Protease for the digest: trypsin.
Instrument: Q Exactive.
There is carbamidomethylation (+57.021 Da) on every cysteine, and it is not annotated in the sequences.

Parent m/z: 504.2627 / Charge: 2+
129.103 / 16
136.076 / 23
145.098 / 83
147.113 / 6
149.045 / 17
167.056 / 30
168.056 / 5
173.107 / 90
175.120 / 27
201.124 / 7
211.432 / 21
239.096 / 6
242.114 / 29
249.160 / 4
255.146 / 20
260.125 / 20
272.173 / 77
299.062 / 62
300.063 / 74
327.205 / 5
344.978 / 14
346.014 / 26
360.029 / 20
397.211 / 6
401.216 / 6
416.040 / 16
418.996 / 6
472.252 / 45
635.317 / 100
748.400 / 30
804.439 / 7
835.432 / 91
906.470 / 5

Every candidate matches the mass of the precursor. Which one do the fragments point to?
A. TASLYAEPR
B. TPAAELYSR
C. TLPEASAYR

(A)
Per candidate, the matched b and y ions number 9 for A, 2 for B and 2 for C.

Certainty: confident, 99%
What each peak is: {"136.076": "Y immonium", "145.098": "a2", "175.120": "y1", "201.124": "int SL", "242.114": "b3-18", "255.146": "y2-17", "260.125": "b3", "272.173": "y2", "401.216": "y3", "472.252": "y4", "635.317": "y5", "748.400": "y6", "835.432": "y7", "906.470": "y8"}